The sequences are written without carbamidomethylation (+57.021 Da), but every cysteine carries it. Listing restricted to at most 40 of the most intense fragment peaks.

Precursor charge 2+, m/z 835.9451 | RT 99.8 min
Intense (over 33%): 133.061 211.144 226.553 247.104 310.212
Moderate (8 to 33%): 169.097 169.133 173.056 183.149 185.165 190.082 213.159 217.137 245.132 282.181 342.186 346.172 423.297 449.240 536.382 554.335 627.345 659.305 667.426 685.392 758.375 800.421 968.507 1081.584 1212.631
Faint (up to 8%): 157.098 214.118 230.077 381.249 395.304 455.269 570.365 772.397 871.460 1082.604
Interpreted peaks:
| m/z | ion |
|---|---|
| 133.061 | y1 |
| 157.098 | int. VG |
| 169.097 | int. PA |
| 173.056 | y2-NH3 |
| 183.149 | int. PI-CO |
| 185.165 | int. IV-CO |
| 190.082 | y2 |
| 211.144 | int. PI |
| 213.159 | int. IV |
| 214.118 | int. VGG |
| 217.137 | a2 |
| 230.077 | y3-NH3 |
| 245.132 | b2 |
| 247.104 | y3 |
| 282.181 | int. PAL |
| 310.212 | int. PIV |
| 342.186 | b3 |
| 346.172 | y4 |
| 381.249 | int. PALV |
| 423.297 | int. PIVI |
| 455.269 | b4 |
| 554.335 | b5 |
| 570.365 | int. PIVIF |
| 627.345 | y7 |
| 667.426 | b6 |
| 685.392 | int. PIVIFD |
| 1212.631 | b11 |
Ranking:
- IMPIVIFDDPALVGGN (high)
PTMs: none
Elemental formula: C77H123N17O22S
Calculated mass: 1669.8749 Da
Matched intensity: 70%
Backbone bonds with an ion: 11 of 15
Peptide ends: one end was not made by the enzyme
Residues whose order the peaks leave open: I1-M2, F7-D9, P10-A11

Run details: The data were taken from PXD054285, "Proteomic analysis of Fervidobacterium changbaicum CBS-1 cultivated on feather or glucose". The sample originates from Fervidobacterium changbaicum. Proteins were proteolysed with trypsin. Data were collected on Orbitrap Exploris 480.